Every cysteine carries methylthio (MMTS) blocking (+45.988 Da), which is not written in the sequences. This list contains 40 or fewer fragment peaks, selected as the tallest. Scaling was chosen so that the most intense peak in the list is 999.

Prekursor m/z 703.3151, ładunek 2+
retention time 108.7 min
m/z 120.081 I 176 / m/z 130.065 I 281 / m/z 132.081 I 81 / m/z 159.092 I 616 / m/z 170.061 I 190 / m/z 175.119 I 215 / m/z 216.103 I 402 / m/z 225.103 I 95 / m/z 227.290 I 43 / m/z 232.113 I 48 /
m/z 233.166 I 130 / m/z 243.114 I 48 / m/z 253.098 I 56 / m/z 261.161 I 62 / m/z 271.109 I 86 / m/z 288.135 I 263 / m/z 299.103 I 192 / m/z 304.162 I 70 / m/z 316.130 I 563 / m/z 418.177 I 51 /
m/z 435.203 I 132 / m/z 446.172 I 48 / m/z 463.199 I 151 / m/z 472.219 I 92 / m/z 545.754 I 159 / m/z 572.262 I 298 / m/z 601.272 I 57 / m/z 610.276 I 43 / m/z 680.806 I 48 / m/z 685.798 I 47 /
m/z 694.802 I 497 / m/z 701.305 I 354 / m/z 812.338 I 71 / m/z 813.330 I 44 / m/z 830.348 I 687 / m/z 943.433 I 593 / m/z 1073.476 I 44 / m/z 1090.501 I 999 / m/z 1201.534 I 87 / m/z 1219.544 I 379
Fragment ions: 120.081: immonium F; 159.092: immonium W; 175.119: y_1; 233.166: int(FL-28); 261.161: int(FL); 288.135: a_2; 304.162: y_2; 316.130: b_2; 418.177: y_3-17; 435.203: y_3; 463.199: b_3; 472.219: y_7^2; 545.754: y_8^2; 572.262: y_4; 601.272: y_9-18^2; 610.276: y_9^2; 694.802: parent-17^2; 701.305: y_5; 812.338: y_6-18; 830.348: y_6; 943.433: y_7; 1073.476: y_8-17; 1090.501: y_8; 1201.534: y_9-18; 1219.544: y_9
Shortlist: {"WEFLEEHMER": "99%"}
Mods: none; Intensity explained: 80%; Taxon: Arabidopsis thaliana; Observed mass: 1404.616 Da; Cleavage: one end was not made by the enzyme; Order not shown by the fragments: none

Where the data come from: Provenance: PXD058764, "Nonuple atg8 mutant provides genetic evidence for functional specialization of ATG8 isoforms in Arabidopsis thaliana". Species of origin: Arabidopsis thaliana. Sample details: strain: Col-0; material: seedlings, 7-day-old; extract: streptavidin pull-down of biotinylated proteins, on-bead trypsin digest. The protein sample was treated with trypsin for digestion. Mass spectrometer: Orbitrap Exploris 480. Fragmentation method: HCD.